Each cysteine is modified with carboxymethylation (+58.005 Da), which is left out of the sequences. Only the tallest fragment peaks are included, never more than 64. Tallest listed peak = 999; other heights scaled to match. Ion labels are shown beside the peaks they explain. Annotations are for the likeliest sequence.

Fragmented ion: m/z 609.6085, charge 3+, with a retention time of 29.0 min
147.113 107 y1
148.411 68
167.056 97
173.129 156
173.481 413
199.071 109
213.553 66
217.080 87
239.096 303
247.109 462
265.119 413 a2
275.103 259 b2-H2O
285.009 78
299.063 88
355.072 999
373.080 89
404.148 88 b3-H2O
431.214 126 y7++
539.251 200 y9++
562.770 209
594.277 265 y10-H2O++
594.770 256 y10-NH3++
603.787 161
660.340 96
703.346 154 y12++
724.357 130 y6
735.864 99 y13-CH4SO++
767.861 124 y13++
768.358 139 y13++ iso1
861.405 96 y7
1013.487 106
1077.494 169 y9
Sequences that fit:
1) EYESIQSEHTM(+15.99)ETVK, probability 90%
Modified residues: oxidation on M11; Chemical formula: C76H119N19O31S; Mass error: -0.2 ppm; Explained intensity: 42%; Backbone bonds with an ion: 6 of 14; Protein: Uncharacterized protein (MEDL_48358, A0A8S3TQ41); Precursor neutral mass: 1825.804 Da

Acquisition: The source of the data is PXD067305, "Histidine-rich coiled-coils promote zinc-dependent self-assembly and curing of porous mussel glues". The sample derives from Mytilus edulis. The digesting enzyme was trypsin. Instrument of acquisition: Orbitrap Fusion.